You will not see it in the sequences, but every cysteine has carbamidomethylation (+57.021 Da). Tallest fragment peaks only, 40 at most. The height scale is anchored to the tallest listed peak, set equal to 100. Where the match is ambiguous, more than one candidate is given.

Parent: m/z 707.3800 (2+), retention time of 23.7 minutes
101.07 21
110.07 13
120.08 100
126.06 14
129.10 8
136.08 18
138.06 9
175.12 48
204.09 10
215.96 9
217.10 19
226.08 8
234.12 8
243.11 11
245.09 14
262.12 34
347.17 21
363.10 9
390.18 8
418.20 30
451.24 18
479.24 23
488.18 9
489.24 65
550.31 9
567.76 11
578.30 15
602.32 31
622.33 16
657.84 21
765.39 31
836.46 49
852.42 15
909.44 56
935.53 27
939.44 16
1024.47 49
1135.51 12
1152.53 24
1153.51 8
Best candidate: VAGGGHVSQIYAVR [0.90]
Mods: none; Chemical formula: C62H100N20O18; Error: -4.9 ppm; Matched intensity: 32%; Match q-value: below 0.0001; From protein: SSU ribosomal protein S9P/S16 (QR46_0337, A0A132NZX8); Location: 128-141; Taxon: Giardia duodenalis
Annotated peaks:
y1: 175.12
y7: 836.46
y8: 935.53
y12^2+: 622.33
y13^2+: 657.84
b6: 479.24
b7: 578.30
a6: 451.24
a7: 550.31
int AGGG: 243.11
imm(Q): 101.07
imm(H): 110.07
imm(Y): 136.08
Another precursor seems to contribute: FNQDGSYIAAGDR/2 at m/z 707.32, with b2 262.12, y3 347.17, b3 390.18, y4 418.20, y5 489.24, y6 602.32, y7 765.39, y8 852.42, y9 909.44, y10 1024.47, y11 1152.53

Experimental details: organism=Giardia duodenalis assemblage B. The study tests how stable transfection with a plasmid expressing a foreign gene (E. coli glucuronidase A, GusA, with a puromycin resistance marker) changes the whole proteome of Giardia lamblia WBC6 trophozoites. Untransfected and GusA-transfected trophozoites were compared by label-free shotgun proteomics with three biological replicates each and three repeat injections. Sample details: strain: WBC6; material: trophozoites; genotype: wild type (untransfected); medium: modified TYI-S-33. The proteins underwent trypsin digestion. Precursors were fragmented using HCD; instrument: Q Exactive HF.